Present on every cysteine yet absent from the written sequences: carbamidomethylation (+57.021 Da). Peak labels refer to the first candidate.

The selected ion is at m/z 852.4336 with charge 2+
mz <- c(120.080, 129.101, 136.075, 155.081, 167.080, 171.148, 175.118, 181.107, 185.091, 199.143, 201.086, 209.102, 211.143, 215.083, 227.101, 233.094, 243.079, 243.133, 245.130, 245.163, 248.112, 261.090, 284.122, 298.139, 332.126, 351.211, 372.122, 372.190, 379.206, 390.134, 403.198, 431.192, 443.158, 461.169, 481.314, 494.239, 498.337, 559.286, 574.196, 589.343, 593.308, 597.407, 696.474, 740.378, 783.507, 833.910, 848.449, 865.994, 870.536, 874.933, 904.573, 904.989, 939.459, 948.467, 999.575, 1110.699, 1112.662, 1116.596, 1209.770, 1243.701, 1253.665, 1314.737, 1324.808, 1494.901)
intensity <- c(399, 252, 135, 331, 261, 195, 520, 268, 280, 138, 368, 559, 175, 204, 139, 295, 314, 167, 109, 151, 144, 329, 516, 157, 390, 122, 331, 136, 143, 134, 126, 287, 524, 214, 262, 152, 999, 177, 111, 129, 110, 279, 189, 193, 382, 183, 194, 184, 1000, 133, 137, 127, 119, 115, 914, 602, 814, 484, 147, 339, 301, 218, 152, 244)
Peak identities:
m/z 171.15: int. VV-CO
m/z 175.12: y1
m/z 199.14: int. VV
m/z 201.09: int. EA
m/z 211.14: int. PL
m/z 233.09: a2
m/z 243.08: b2-H2O
m/z 243.13: int. LE
m/z 245.13: int. ML
m/z 261.09: b2
m/z 332.13: int. MEA
m/z 372.12: b3-H2O
m/z 390.13: b3
m/z 443.16: b4-H2O
m/z 461.17: b4
m/z 481.31: y4-NH3
m/z 498.34: y4
m/z 574.20: b5-H2O
m/z 597.41: y5
m/z 696.47: y6
m/z 783.51: y7
m/z 870.54: y8
m/z 999.58: y9
m/z 1112.66: y10
m/z 1243.70: y11
m/z 1314.74: y12
Best hit: EMEAMLESSVVPLLR
How sure: very high, 99%
PTMs: none
Calculated mass: 1702.8634 Da
Error: -6.3 ppm
Matched intensity: 53%
Protein: CinA-like protein (cinA, A0A0K2GDC1)
Position in protein: 165-179
Protein's organism: Nitrospira moscoviensis
Observed mass: 1702.853 Da
Probable co-eluting peptide: HAGIDVPIVVLGPLFR, charge 2, m/z 852.00; its peaks: b2 209.10, b4 379.21, y5 589.34, y10 1110.70, y11 1209.77, y14 1494.90

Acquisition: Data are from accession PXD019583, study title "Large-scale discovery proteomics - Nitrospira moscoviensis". Organism of origin: Nitrospira moscoviensis. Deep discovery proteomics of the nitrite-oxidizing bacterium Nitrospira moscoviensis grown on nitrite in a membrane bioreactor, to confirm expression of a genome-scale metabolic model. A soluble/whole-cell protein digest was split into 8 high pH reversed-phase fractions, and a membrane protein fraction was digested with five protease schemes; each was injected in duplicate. Recorded for this sample: run type: fraction series; strain: M-1; genome: NZ_CP011801.1; material: cells; medium: NOB mineral salts medium with nitrite; setting: membrane bioreactor, steady state; extract: soluble protein fraction, high pH reversed-phase fractionated; fraction: high pH fraction 8. For digestion, trypsin was used. Instrument = Q Exactive.